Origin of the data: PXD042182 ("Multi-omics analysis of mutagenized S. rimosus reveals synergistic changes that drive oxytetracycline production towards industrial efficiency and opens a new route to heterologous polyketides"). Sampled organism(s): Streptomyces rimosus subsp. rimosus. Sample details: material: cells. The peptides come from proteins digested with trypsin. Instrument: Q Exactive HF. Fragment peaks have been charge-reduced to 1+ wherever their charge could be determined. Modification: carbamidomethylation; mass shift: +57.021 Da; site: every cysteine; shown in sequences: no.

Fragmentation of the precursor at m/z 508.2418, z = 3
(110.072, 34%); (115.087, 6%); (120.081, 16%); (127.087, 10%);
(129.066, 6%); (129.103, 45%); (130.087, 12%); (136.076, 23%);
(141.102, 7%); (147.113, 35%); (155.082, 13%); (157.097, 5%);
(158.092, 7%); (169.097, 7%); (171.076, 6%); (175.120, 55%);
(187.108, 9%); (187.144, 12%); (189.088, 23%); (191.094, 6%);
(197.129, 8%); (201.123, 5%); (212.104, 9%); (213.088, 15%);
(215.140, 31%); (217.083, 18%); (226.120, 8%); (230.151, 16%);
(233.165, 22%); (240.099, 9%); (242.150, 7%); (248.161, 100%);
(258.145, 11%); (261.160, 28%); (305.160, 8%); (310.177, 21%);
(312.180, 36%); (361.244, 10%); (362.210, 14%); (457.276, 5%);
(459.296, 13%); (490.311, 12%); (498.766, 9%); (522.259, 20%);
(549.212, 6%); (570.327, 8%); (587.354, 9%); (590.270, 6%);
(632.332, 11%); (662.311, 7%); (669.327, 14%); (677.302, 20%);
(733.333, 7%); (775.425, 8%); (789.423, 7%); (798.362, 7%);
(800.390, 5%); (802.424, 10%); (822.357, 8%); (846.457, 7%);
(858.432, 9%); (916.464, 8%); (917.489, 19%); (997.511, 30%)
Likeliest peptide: HM(+15.99)TYLALSYDHR, probability 99%
Explained intensity: 20% | Backbone bonds with an ion: 6 of 11 | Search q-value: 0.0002 | Protein match: Dihydrolipoamide acetyltransferase component of pyruvate dehydrogenase complex (dlaT, A0ABY3Z7Y8)
Assigned peaks:
(110.072, 34%) imm(H); (115.087, 6%) unassigned; (120.081, 16%) unassigned; (127.087, 10%) unassigned;
(129.066, 6%) unassigned; (129.103, 45%) unassigned; (130.087, 12%) unassigned; (136.076, 23%) imm(Y);
(141.102, 7%) unassigned; (147.113, 35%) unassigned; (155.082, 13%) unassigned; (157.097, 5%) unassigned;
(158.092, 7%) y1-NH3; (169.097, 7%) unassigned; (171.076, 6%) unassigned; (175.120, 55%) y1;
(187.108, 9%) unassigned; (187.144, 12%) unassigned; (189.088, 23%) unassigned; (191.094, 6%) unassigned;
(197.129, 8%) unassigned; (201.123, 5%) unassigned; (212.104, 9%) unassigned; (213.088, 15%) unassigned;
(215.140, 31%) unassigned; (217.083, 18%) unassigned; (226.120, 8%) unassigned; (230.151, 16%) unassigned;
(233.165, 22%) unassigned; (240.099, 9%) unassigned; (242.150, 7%) unassigned; (248.161, 100%) unassigned;
(258.145, 11%) unassigned; (261.160, 28%) unassigned; (305.160, 8%) unassigned; (310.177, 21%) unassigned;
(312.180, 36%) y2; (361.244, 10%) unassigned; (362.210, 14%) unassigned; (457.276, 5%) unassigned;
(459.296, 13%) unassigned; (490.311, 12%) unassigned; (498.766, 9%) unassigned; (522.259, 20%) unassigned;
(549.212, 6%) b4; (570.327, 8%) unassigned; (587.354, 9%) unassigned; (590.270, 6%) y4;
(632.332, 11%) unassigned; (662.311, 7%) unassigned; (669.327, 14%) unassigned; (677.302, 20%) y5;
(733.333, 7%) b6; (775.425, 8%) unassigned; (789.423, 7%) unassigned; (798.362, 7%) unassigned;
(800.390, 5%) unassigned; (802.424, 10%) unassigned; (822.357, 8%) unassigned; (846.457, 7%) unassigned;
(858.432, 9%) unassigned; (916.464, 8%) unassigned; (917.489, 19%) unassigned; (997.511, 30%) unassigned